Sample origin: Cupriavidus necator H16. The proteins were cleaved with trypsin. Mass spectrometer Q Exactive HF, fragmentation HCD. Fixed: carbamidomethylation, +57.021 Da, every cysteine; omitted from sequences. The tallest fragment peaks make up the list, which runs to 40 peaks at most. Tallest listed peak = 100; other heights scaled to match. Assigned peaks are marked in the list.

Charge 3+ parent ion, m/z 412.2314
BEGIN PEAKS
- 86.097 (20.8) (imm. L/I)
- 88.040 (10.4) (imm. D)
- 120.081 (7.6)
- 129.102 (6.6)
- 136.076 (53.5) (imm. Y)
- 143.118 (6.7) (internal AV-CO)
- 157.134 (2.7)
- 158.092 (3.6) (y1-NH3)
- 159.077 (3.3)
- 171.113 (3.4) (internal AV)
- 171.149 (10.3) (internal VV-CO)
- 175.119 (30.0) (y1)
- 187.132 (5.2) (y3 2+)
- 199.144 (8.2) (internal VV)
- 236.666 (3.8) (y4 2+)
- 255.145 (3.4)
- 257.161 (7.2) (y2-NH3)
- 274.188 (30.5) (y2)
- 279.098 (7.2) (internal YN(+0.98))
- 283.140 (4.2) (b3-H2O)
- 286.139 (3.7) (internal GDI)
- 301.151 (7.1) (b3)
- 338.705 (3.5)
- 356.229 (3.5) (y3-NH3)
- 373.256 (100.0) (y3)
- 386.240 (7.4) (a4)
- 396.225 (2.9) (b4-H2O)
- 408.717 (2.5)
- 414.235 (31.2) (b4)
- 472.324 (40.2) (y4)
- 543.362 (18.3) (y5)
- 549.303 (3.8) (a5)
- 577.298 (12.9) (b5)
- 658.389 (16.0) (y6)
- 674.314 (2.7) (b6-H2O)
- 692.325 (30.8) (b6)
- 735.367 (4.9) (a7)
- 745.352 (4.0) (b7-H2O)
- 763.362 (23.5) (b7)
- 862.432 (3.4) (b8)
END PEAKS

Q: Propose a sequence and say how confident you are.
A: KGDIYN(+0.98)AVVVR
Match confidence: 0.99